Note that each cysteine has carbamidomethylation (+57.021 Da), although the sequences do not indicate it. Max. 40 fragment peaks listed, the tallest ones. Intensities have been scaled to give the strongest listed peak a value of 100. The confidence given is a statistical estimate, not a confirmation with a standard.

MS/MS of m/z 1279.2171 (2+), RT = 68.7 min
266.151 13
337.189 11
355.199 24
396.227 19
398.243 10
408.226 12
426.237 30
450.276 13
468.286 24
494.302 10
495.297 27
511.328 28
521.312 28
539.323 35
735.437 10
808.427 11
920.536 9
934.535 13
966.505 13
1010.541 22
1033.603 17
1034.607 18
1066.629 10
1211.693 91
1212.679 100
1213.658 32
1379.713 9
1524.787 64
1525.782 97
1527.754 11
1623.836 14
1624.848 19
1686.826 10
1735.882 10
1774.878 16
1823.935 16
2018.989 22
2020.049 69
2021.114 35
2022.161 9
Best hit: APSVALPVAQVPTDPGHFSVLLDVK 90%
Modifications: none; Molecular formula: C118H189N29O34; Theoretical neutral mass: 2556.3952 Da; Precursor mass error: +9.6 ppm; Explained intensity: 47%; Bonds covered: 8 of 24; Organism: Homo sapiens; Precursor neutral mass: 2556.420 Da
Assigned peaks:
1525.782 y14+i
1211.693 y11
1524.787 y14
539.323 b6
426.237 b5
521.312 b6-H2O
355.199 b4
396.227 internal-PVAQ
1034.607 b11+i
1033.603 b11
934.535 b10
408.226 b5-H2O
337.189 b4-H2O
735.437 b8
920.536 y8

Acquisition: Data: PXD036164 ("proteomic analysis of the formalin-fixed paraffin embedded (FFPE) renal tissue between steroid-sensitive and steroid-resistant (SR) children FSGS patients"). The sample was obtained from Homo sapiens. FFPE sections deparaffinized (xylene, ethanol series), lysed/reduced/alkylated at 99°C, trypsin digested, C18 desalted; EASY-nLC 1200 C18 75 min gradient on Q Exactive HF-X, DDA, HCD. Sample conditions: material: kidney biopsy, formalin-fixed paraffin-embedded; clinical group: focal segmental glomerulosclerosis (children). Peptides were generated by digestion with trypsin. The experiment used HCD for fragmentation.